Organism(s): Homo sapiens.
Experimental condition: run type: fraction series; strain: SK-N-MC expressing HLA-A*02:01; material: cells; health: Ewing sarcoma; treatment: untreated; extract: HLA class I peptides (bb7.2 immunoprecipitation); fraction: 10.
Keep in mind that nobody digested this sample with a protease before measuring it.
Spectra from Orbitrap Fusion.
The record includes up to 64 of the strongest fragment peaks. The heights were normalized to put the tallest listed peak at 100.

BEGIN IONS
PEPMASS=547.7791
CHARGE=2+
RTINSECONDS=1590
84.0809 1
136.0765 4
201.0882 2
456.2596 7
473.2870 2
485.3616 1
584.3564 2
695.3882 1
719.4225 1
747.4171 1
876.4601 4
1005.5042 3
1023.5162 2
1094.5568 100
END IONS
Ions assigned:
- imm K-NH3, 84.0809
- imm Y, 136.0765
- y2-H2O, 201.0882
- b4, 456.2596
- b5, 584.3564
- a6, 719.4225
- b6, 747.4171
- b7, 876.4601
- b8, 1005.5042
- p, 1094.5568
Top hit: RLADKYEEA (secure, 99%)
Modifications: none | Bonds covered: 5 of 8 | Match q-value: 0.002 | Protein's organism: Homo sapiens | Precursor neutral mass: 1093.544 Da | Residues whose order the peaks leave open: R1-D4